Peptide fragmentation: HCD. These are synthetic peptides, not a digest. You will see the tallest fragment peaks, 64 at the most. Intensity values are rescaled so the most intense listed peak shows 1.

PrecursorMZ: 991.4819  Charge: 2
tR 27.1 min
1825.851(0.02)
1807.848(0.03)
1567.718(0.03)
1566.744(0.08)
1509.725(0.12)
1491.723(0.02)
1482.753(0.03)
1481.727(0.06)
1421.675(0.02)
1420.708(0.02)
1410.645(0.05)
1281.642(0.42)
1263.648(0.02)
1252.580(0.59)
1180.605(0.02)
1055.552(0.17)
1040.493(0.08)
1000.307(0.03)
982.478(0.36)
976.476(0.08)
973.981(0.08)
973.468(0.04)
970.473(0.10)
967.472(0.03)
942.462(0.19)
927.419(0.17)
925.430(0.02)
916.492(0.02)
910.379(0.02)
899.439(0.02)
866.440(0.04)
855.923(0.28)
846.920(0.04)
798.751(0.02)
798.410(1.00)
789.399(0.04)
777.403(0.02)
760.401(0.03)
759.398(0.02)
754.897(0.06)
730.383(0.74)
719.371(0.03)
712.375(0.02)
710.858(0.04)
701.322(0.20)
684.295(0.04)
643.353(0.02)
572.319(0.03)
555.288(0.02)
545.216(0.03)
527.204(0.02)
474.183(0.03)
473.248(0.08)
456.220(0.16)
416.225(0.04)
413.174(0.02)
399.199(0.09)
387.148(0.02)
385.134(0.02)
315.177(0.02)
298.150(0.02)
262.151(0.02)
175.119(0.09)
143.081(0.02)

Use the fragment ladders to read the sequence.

Precursor m/z = 991.4819, charge = 2+, neutral mass = 1980.949 Da.

Starting from water plus a proton (19.018), the y series reads from the C-terminus:
y1 175.119: +156.101 = R
y2 262.151: +87.032 = S
y4 416.225: +154.074 = possibly G + P (order not shown)
y5 473.248: +57.023 = G
y6 572.319: +99.071 = V
y7 643.353: +71.034 = A
y8 730.383: +87.030 = S
y10 942.462: +212.079 = possibly D + P (order not shown)
y11 1055.552: +113.090 = L/I
y13 1281.642: +226.090 = possibly E + P (order not shown)
Difference between MH+ and the last y ion: 700.31 = an open gap

b series, read from the N-terminus, beginning at a proton (1.007):
b2 143.081: +142.074 = tentatively A + A
b4 387.148: +244.067 = possibly D + E (order not shown)
b5 474.183: +87.035 = S
b6 545.216: +71.033 = A
b7 701.322: +156.106 = R
b9 927.419: +226.097 = possibly E + P (order not shown)
b10 1040.493: +113.074 = L/I
b12 1252.580: +212.087 = possibly D + P (order not shown)
b14 1410.645: +158.065 = possibly A + S, or G + T (order not shown)
b15 1509.725: +99.080 = V
b16 1566.744: +57.019 = G
b? 1807.848: +241.104 = an open gap
Remainder from the last b ion to MH+ minus water: 156.10 = R

Combined: [142.074 Da][244.067 Da]SAR[226.097 Da]L[212.087 Da]SAVG[154.074 Da]SR. These steps give only the mass of each gap. Mass does not tell L from I, so L stands for either.

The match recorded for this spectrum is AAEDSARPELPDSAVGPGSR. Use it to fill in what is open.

Gap 142.074 -> AA (142.074)
Gap 244.067 -> ED (244.070)
Gap 226.097 -> PE (226.095)
Gap 212.087 -> PD (212.080)
Gap 154.074 -> PG (154.074)
Its calculated mass is 1980.950 Da, and the precursor gives 1980.949.

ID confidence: very strong, 99%
Peak labels: 175.119 y1, 262.151 y2, 416.225 y4, 473.248 y5, 572.319 y6, 643.353 y7, 730.383 y8, 942.462 y10, 1055.552 y11, 1281.642 y13, 719.371 y14^2, 754.897 y15^2, 798.410 y16^2, 855.923 y17^2, 143.081 b2, 387.148 b4, 474.183 b5, 545.216 b6, 701.322 b7, 927.419 b9, 1040.493 b10, 1252.580 b12, 1410.645 b14, 1509.725 b15, 1566.744 b16, 1807.848 b19, 399.199 y4-NH3, 456.220 y5-NH3, 555.288 y6-NH3, 712.375 y8-H2O, 925.430 y10-NH3, 1263.648 y13-H2O, 1420.708 y14-NH3, 710.858 y14-NH3^2, 789.399 y16-H2O^2, 846.920 y17-H2O^2, 527.204 b6-H2O, 684.295 b7-NH3, 910.379 b9-NH3, 1491.723 b15-H2O, 1481.727 a15, 982.478 precursor-H2O^2, 315.177 int. SAR